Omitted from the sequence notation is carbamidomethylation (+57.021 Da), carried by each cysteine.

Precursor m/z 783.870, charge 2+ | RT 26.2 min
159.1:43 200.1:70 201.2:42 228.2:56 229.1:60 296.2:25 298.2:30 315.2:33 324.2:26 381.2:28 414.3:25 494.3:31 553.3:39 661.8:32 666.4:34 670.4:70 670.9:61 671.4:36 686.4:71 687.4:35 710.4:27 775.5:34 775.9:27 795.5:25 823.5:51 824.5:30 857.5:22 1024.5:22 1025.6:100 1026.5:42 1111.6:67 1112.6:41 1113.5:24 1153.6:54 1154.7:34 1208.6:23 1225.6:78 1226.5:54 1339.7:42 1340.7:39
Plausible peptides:
* IDINSNDELGDFSK - secure
Modifications: none
Calculated mass: 1565.7209 Da
Explained intensity: 29%
Bond coverage: 8 of 13
Protein's organism: Nitrosopumilus maritimus
Observed mass: 1565.725 Da
Residues whose order the peaks leave open: I1-D2, N6-D7, G10-D11, F12-K14
Assigned peaks:
mz,ion
381.2,y3
553.3,y5
666.4,y6
795.5,y7
1024.5,y9
1111.6,y10
1225.6,y11
229.1,b2
1208.6,y11-NH3
324.2,b3-H2O
1112.6,y10 isotope
1226.5,y11 isotope

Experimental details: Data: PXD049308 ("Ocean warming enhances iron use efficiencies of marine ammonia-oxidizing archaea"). The origin of the sample is Nitrosopumilus maritimus SCM1. Sample details: strain: SCM1; material: whole cells; medium: trace metal clean medium with 1 mM ammonia. The peptides result from digestion with trypsin. The spectra were recorded on Orbitrap Fusion. Expect fragment mass errors of up to 0.5 m/z.